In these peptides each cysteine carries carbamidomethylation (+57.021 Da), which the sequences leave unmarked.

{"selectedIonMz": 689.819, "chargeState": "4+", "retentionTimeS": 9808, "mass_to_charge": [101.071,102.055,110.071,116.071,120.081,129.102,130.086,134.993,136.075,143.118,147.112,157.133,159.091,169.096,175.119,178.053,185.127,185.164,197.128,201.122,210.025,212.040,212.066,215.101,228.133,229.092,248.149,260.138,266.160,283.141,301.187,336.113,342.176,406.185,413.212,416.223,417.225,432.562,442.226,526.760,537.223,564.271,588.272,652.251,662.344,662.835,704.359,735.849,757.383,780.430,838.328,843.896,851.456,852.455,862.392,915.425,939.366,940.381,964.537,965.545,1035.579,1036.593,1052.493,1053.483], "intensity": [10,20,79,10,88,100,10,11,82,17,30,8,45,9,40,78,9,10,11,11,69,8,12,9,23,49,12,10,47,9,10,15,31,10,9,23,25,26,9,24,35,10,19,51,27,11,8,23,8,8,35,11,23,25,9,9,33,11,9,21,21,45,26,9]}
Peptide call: HKPFVSHFM(ox)PVM(ox)FSLTWDMACR [98%]
Calculated monoisotopic mass: 2755.2532 Da; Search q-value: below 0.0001; Observed mass: 2755.247 Da; Residues whose order the peaks leave open: H1-K2, P3-H7, F8-M9, P10-V11, F13-L15, A20-C21
Ion assignments: 175.12 (y1), 406.19 (y3), 537.22 (y4), 652.25 (y5), 838.33 (y6), 939.37 (y7), 266.16 (b2), 417.23 (b7²⁺), 564.27 (b9²⁺), 662.34 (b11²⁺), 735.85 (b12²⁺), 248.15 (b2-H2O), 843.90 (b14-H2O²⁺), 110.07 (imm H), 120.08 (imm F), 159.09 (imm W)

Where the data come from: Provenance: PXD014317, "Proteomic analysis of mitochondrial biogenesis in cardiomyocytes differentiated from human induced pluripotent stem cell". Organisms in this study: Homo sapiens and Mus musculus. The sample: material: heart; time: adult (90 days); extract: mitochondria-enriched protein extract. The protein sample was treated with trypsin for digestion. Data acquired on Q Exactive.